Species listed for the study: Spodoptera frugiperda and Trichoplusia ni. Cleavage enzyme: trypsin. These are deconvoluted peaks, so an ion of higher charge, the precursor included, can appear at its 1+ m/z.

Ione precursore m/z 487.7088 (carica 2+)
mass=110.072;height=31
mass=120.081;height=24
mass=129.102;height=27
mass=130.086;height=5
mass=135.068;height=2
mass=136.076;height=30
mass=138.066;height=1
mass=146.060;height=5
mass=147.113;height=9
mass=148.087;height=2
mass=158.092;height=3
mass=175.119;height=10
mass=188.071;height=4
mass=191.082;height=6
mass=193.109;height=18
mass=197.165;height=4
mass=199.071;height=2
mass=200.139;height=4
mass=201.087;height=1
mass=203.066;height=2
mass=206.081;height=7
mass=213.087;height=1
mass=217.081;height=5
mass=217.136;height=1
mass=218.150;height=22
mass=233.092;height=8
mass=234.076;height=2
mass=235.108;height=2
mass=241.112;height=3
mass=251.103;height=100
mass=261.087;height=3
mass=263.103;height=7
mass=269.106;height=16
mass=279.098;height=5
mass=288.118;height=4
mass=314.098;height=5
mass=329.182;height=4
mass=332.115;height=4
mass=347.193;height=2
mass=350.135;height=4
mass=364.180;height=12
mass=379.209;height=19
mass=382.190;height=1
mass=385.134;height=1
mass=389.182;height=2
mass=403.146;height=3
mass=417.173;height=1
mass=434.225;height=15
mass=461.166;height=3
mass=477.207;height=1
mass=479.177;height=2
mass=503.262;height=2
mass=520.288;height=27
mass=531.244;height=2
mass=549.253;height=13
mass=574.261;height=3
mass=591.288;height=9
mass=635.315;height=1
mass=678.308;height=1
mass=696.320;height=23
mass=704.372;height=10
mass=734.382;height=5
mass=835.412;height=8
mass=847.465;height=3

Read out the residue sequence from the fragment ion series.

The precursor sits at m/z 487.7088 with charge 2+, so the neutral mass is 973.403 Da.

The y ladder begins at 19.018 (water plus a proton) and is read from the C-terminus:
y1 147.113: +128.095 = K
y2 218.150: +71.037 = A
y3 347.193: +129.043 = E
y4 434.225: +87.032 = S
y5 549.253: +115.028 = D
y6 696.320: +147.067 = F
Step from the last y ion to MH+: 278.09 = possibly D + Y, or F + M, or M + M(+15.99) (order not shown)

These steps get as far as [278.09 Da]FDSEAK, leaving the gaps open.

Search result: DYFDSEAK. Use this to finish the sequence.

The gap of 278.09 is DY, calculated 278.090.
Calculated mass 973.403 Da; observed 973.403 Da.

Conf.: 99%
Annotation: 147.11 [y1] | 218.15 [y2] | 347.19 [y3] | 434.23 [y4] | 549.25 [y5] | 696.32 [y6] | 279.10 [b2] | 129.10 [y1-H2O] | 130.09 [y1-NH3] | 200.14 [y2-H2O] | 329.18 [y3-H2O] | 531.24 [y5-H2O] | 678.31 [y6-H2O] | 261.09 [b2-H2O] | 251.10 [a2] | 199.07 [SE-H2O internal] | 201.09 [EA internal] | 203.07 [DS internal] | 217.08 [SE internal] | 235.11 [FD-CO internal] | 263.10 [FD internal] | 288.12 [SEA internal] | 350.14 [FDS internal] | 403.15 [DSEA internal] | 479.18 [FDSE internal] | 120.08 [F immonium] | 136.08 [Y immonium]